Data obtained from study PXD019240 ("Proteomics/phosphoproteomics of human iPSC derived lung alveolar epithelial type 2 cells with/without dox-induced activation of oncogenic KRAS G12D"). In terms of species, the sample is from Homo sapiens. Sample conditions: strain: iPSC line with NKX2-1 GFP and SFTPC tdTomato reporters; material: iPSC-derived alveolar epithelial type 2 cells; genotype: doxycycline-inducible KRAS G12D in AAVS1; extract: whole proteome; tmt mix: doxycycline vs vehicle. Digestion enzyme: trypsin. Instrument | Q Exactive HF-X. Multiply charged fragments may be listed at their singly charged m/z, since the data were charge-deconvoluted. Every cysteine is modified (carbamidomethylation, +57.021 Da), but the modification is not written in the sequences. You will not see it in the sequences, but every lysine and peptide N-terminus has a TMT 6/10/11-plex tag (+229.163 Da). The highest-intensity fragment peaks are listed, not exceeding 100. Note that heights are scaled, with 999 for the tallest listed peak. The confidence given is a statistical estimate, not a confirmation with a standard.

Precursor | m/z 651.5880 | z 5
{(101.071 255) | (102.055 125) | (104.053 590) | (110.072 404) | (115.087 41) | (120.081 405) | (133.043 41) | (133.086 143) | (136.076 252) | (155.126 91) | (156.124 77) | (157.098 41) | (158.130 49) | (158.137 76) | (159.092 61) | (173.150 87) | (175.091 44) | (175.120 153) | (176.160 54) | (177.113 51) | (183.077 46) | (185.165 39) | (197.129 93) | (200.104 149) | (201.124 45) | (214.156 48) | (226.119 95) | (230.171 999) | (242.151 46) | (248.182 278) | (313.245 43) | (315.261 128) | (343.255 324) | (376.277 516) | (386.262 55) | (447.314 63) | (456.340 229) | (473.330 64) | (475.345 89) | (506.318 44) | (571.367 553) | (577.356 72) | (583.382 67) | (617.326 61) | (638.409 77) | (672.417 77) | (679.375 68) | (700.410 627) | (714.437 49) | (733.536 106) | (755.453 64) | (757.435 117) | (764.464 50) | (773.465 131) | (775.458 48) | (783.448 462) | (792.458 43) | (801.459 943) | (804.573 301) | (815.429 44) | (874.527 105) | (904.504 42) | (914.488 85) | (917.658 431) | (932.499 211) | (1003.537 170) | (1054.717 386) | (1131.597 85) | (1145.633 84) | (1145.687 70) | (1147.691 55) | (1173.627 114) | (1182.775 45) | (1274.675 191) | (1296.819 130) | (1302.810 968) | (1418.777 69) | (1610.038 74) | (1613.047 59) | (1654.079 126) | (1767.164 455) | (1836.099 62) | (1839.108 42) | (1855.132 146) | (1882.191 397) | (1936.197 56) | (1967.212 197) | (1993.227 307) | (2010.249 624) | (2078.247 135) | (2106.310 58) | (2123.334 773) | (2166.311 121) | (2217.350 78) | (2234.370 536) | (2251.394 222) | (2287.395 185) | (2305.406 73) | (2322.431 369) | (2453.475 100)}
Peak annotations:
y1 +K: 376.277
y2 +K: 733.536
y3 +A: 804.573
y4 +L: 917.658
y5 +H: 1054.717
y6 +Q: 1182.775
y7 +N: 1296.819
y8 +K: 1654.079
y9 +L: 1767.164
y10 +D: 1882.191
y11 +Q: 2010.249
y12 +L: 2123.334
y13 +Q: 2251.394
y14 +A: 2322.431
y15 +M: 2453.475
b1 +I: 343.255
b2 +I: 456.340
b3 +D: 571.367
b4 +E: 700.410
b5 +T: 801.459
b6 +M: 932.499
b7 +A: 1003.537
b8 +Q: 1131.597
y6-NH3++: 583.382
y11-NH3: 1993.227
y12-NH3: 2106.310
y13-NH3: 2234.370
y14-NH3: 2305.406
b5-H2O: 783.448
b6-H2O: 914.488
a1: 315.261
a4: 672.417
a5: 773.465
a6: 904.504
int. AQ: 200.104
int. QL-CO: 214.156
int. QL: 242.151
int. QDLK: 714.437
immonium Q: 101.071
immonium E: 102.055
immonium M: 104.053
immonium H: 110.072
cleaved tag: 230.171
Hits:
- IIDETMAQLQDLKNQHLAKK	0.99
Modified residues: only the fixed ones | Formula: C133[13C]16H253N33[15N]4O40S | Intensity explained: 68% | Backbone bonds with an ion: 19 of 19 | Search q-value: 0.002 | Protein: Structural maintenance of chromosomes protein 1A (SMC1A, Q14683) | Residues whose order the peaks leave open: none